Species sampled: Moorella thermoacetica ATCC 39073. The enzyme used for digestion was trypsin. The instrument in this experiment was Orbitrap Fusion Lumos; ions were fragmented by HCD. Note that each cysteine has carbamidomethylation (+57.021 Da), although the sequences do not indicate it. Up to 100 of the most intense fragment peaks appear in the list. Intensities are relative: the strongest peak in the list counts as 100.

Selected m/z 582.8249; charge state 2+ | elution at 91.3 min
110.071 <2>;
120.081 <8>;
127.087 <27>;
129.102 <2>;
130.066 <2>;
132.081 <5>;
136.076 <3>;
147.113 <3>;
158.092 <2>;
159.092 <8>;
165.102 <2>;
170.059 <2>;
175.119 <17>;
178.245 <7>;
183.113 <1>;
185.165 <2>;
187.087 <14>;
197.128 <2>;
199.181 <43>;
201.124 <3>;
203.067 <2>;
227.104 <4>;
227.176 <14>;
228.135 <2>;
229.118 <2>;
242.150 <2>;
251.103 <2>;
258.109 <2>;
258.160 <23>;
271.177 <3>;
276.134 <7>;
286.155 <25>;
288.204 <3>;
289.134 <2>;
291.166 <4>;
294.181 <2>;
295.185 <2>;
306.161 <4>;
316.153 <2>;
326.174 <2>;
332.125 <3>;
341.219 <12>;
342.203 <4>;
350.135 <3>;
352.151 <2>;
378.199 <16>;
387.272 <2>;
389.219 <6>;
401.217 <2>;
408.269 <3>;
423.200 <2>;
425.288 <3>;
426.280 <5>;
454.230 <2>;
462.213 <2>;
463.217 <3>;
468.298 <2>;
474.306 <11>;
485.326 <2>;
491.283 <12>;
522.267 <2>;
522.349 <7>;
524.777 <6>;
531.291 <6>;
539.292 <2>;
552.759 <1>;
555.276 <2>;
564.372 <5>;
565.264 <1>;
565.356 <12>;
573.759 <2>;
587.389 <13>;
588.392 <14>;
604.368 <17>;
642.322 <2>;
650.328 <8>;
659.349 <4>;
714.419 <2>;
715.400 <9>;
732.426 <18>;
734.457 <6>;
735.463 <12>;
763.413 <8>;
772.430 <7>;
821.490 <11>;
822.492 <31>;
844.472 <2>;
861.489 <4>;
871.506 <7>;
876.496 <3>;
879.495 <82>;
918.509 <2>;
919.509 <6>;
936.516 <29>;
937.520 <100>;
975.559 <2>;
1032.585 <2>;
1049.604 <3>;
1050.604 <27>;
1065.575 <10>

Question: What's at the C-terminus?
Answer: Lysine, i.e. K.

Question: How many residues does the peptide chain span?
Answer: 10 residues in total.

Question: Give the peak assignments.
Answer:
147.113	y1
291.166	y3
378.199	y4
491.283	y5
604.368	y6
732.426	y7
879.495	y8
1065.575	y9
286.155	b2
129.102	y1-H2O
714.419	y7-H2O
715.400	y7-NH3
861.489	y8-H2O
524.777	y9-NH3 2+
258.160	a2
389.219	internal FQL
462.213	internal WFQ
120.081	imm. F
159.092	imm. W

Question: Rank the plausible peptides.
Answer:
1) VWFQLLSGSK (prob. 0.99)
Further peaks fit a co-eluting peptide: ILDSFISVIR [z=2] - y1 175.119, b2 227.176, y2 288.204, b3 342.203, y3 387.272, y4 474.306, y5 587.389, y6 734.457, y7 821.490, y8 936.516, y9 1049.604